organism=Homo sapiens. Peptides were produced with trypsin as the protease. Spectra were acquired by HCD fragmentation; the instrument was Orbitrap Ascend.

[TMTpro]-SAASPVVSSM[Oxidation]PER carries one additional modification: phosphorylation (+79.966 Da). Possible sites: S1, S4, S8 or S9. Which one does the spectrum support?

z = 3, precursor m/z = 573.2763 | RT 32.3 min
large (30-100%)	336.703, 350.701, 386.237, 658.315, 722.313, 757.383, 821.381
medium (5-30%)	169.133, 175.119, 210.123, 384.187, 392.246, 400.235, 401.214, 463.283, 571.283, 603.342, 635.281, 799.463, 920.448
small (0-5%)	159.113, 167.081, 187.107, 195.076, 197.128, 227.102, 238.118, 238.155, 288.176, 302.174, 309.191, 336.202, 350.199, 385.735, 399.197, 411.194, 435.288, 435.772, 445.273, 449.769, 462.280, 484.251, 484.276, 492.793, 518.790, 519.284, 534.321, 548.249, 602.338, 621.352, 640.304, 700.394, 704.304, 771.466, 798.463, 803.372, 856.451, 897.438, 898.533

So it is S4: [TMTpro]-SAAS[Phospho]PVVSSM[Oxidation]PER. A modification at S4 accounts for b1 at 392.246, b2 at 463.283 and b3 at 534.321, whereas one at S1 does not. Putting the modification on S4 matches y6 at 722.313, y7 at 821.381 and y8 at 920.448; putting it on S8 does not. The fragment evidence, y5 at 635.281, y6 at 722.313 and y7 at 821.381, agrees with S4 but not with S9.

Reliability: 0.99
Labelled peaks: 175.12 y1; 384.19 y3-NH3; 392.25 b1; 401.21 y3; 411.19 y7(2+); 435.29 a2; 445.27 b2-H2O; 463.28 b2; 484.25 y4-CH4SO; 534.32 b3; 548.25 y4; 571.28 y5-CH4SO; 603.34 b4-H3PO4; 635.28 y5; 658.32 y6-CH4SO; 700.39 b5-H3PO4; 704.30 y6-H2O; 722.31 y6; 757.38 y7-CH4SO; 799.46 b6-H3PO4; 803.37 y7-H2O; 821.38 y7; 856.45 y8-CH4SO; 897.44 b6; 898.53 b7-H3PO4; 920.45 y8